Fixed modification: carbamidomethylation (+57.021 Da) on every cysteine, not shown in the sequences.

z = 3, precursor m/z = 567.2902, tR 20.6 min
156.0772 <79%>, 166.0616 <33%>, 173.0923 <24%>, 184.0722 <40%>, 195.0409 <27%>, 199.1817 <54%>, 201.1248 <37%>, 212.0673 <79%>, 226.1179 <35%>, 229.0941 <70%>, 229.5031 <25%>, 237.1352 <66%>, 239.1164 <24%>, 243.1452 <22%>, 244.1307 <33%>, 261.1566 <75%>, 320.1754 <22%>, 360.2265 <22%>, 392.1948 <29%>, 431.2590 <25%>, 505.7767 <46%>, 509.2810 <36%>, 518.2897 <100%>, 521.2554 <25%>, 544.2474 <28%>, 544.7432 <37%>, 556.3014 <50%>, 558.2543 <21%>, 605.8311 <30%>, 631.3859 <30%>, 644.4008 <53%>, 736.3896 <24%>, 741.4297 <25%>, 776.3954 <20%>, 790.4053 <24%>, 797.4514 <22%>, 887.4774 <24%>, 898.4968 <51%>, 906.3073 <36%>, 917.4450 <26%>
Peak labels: 212.0673: b_2-NH3, 229.0941: b_2, 243.1452: y_2-H2O, 244.1307: y_2-NH3, 261.1566: y_2, 360.2265: y_3, 431.2590: y_4, 505.7767: y_9++, 518.2897: y_5, 556.3014: y_10++, 605.8311: y_11++, 631.3859: y_6, 736.3896: y_13++, 741.4297: y_7-H2O
Interpretation: NNNFVTHNQLSAVNK - 99%
PTMs: none; Chemical formula: C72H114N24O24; Calculated mass: 1698.8438 Da; Matched intensity: 41%; Bond coverage: 9 of 14; Stretches of unproven order: N3-F4, H7-Q9, N14-K15

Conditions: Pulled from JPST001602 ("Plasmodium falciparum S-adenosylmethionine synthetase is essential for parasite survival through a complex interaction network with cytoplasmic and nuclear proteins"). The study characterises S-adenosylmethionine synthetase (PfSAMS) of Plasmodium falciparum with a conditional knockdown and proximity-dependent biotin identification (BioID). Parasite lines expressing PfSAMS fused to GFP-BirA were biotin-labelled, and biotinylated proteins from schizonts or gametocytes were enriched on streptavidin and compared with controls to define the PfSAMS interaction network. The proteins were cleaved with trypsin. Peptide fragmentation: HCD.